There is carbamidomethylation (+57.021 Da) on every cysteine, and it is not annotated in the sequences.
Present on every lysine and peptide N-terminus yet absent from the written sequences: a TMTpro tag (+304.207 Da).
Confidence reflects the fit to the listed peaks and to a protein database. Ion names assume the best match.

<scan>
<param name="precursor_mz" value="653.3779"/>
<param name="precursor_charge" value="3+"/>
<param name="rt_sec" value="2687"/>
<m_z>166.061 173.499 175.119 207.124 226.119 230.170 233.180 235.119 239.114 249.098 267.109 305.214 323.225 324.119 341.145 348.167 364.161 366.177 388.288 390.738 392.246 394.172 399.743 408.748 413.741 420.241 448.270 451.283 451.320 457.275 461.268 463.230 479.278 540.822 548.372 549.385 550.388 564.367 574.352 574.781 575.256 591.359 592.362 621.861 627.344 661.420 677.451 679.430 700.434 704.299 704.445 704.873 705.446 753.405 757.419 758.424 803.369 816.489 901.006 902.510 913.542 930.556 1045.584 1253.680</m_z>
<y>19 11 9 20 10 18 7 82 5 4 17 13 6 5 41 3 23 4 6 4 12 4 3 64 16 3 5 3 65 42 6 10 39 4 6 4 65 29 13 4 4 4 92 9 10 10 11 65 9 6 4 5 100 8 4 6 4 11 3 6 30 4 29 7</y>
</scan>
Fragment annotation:
451.320  y(1)+
550.388  y(2)+
679.430  y(3)+
816.489  y(4)+
408.748  y(4)++
913.542  y(5)+
457.275  y(5)++
1253.680  y(8)+
627.344  y(8)++
392.246  b(1)+
479.278  b(2)+
592.362  b(3)+
705.446  b(4)+
930.556  b(6)+
1045.584  b(7)+
704.873  b(10)++
661.420  y(3)-H2O+
399.743  y(4)-H2O++
448.270  y(5)-H2O++
461.268  b(2)-H2O+
574.352  b(3)-H2O+
451.283  a(2)+
564.367  a(3)+
677.451  a(4)+
207.124  internal PH-CO
226.119  internal PQ
235.119  internal PH
239.114  internal HE-CO
249.098  internal HE-H2O
267.109  internal HE
341.145  internal PQD
348.167  internal HEV-H2O
364.161  internal PHE
366.177  internal HEV
463.230  internal PHEV
575.256  internal PQDPH
704.299  internal PQDPHE
305.214  whole tag
Sequence: SSIIPQDPHEVK
Match confidence: secure
Lower-ranked matches: none close
Calculated monoisotopic mass: 1957.1130 Da
Mass error: -0.6 ppm
Share of listed intensity explained: 84%
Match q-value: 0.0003
Observed mass: 1957.112 Da

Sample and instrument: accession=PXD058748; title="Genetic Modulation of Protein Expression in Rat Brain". The origin of the sample is Rattus norvegicus. The sample: material: whole brain. Enzymatic digestion was performed using trypsin. The mass spectrometer used was Orbitrap Fusion, with HCD as the fragmentation method.